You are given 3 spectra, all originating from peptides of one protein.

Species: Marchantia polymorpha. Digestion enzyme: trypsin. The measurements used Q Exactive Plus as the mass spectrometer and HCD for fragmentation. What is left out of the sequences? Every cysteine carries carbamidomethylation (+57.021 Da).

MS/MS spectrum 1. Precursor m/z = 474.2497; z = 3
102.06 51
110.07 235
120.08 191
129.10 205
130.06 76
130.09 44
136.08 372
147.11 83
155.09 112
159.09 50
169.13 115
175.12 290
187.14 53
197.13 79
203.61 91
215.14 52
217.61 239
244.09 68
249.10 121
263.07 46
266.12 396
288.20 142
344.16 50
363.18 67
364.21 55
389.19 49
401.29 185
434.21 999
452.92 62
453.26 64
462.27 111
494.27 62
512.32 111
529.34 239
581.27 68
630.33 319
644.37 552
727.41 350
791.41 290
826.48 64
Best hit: HQPAPVM[Oxidation]DQLLR (secure)
Labelled peaks: [(110.07, "H immonium"), (169.13, "internal PV-CO"), (175.12, "y1"), (197.13, "internal PV"), (217.61, "b4 2+"), (244.09, "internal DQ"), (249.10, "b2-NH3"), (263.07, "internal M[Oxidation]D"), (266.12, "b2"), (288.20, "y2"), (344.16, "internal PVM[Oxidation]"), (363.18, "b3"), (389.19, "b7 2+"), (401.29, "y3"), (434.21, "b4"), (452.92, "p-CH4SO 3+"), (453.26, "p-CH4SO 3+ isotope"), (462.27, "y8-CH4SO 2+"), (494.27, "y8 2+"), (512.32, "y4-NH3"), (529.34, "y4"), (630.33, "b6"), (644.37, "y5"), (727.41, "y6-CH4SO"), (791.41, "y6"), (826.48, "y7-CH4SO")]

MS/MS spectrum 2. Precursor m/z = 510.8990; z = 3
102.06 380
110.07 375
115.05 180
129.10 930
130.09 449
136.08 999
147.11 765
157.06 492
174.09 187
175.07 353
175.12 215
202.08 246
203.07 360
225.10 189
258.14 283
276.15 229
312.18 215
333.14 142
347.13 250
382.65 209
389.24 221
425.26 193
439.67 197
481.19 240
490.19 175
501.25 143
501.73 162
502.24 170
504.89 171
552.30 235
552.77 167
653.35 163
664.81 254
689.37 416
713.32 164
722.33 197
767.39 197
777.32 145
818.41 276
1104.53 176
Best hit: SDSHHEANTYLEK (secure)
Labelled peaks: [(102.06, "E immonium"), (110.07, "H immonium"), (129.10, "y1-H2O"), (130.09, "y1-NH3"), (136.08, "Y immonium"), (147.11, "y1"), (175.07, "a2"), (203.07, "b2"), (225.10, "internal SH"), (258.14, "y2-H2O"), (276.15, "y2"), (347.13, "b6 2+"), (382.65, "b7 2+"), (389.24, "y3"), (439.67, "b8 2+"), (481.19, "b9-H2O 2+"), (490.19, "b9 2+"), (504.89, "p-H2O 3+"), (552.30, "y4"), (552.77, "y9 2+"), (653.35, "y5"), (664.81, "y11 2+"), (713.32, "y12-H2O 2+"), (722.33, "y12 2+"), (767.39, "y6"), (1104.53, "y9")]

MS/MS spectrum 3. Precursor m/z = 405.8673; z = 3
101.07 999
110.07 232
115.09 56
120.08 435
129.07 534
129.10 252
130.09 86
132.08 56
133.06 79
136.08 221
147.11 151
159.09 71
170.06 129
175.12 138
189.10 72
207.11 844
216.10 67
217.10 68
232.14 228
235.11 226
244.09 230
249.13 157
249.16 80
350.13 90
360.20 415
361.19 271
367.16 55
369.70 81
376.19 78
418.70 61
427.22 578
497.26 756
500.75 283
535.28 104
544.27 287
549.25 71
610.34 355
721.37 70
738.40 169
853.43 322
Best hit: GASFDQLHQGR (secure)
Labelled peaks: [(101.07, "a2"), (110.07, "H immonium"), (120.08, "F immonium"), (129.07, "b2"), (175.12, "y1"), (207.11, "internal SF-CO"), (216.10, "b3"), (217.10, "internal SF-H2O"), (232.14, "y2"), (235.11, "internal SF"), (244.09, "internal DQ"), (249.13, "y4 2+"), (350.13, "internal SFD"), (360.20, "y3"), (361.19, "y6-NH3 2+"), (369.70, "y6 2+"), (418.70, "y7-NH3 2+"), (427.22, "y7 2+"), (497.26, "y4"), (500.75, "y8 2+"), (544.27, "y9 2+"), (610.34, "y5"), (721.37, "y6-NH3"), (738.40, "y6"), (853.43, "y7")]

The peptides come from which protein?
GYF domain-containing protein (AXG93_1962s1710, A0A176WEG7).